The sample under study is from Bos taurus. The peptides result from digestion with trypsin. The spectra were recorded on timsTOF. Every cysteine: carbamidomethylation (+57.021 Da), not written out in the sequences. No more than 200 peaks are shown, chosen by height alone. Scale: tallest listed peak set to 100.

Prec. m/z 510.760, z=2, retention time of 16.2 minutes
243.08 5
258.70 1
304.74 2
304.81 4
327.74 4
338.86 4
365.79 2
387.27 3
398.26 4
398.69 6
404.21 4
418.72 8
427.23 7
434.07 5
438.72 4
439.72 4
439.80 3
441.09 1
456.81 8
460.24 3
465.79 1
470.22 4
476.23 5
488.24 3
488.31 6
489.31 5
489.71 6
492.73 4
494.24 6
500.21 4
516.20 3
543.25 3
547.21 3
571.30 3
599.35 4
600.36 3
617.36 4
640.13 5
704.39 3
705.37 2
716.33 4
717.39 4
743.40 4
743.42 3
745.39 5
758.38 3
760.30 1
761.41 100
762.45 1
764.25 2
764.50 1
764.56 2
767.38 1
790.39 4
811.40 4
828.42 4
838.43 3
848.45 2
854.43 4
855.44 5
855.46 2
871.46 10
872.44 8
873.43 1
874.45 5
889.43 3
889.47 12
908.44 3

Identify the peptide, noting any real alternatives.
1. MQGSETLVR [very strong, 99%]

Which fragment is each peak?
243.08 b2-NH3
387.27 y3
488.31 y4
599.35 y5-H2O
600.36 y5-H2O isotope
617.36 y5
704.39 y6
743.40 y7-H2O
761.41 y7
871.46 y8-H2O
872.44 y8-NH3
889.47 y8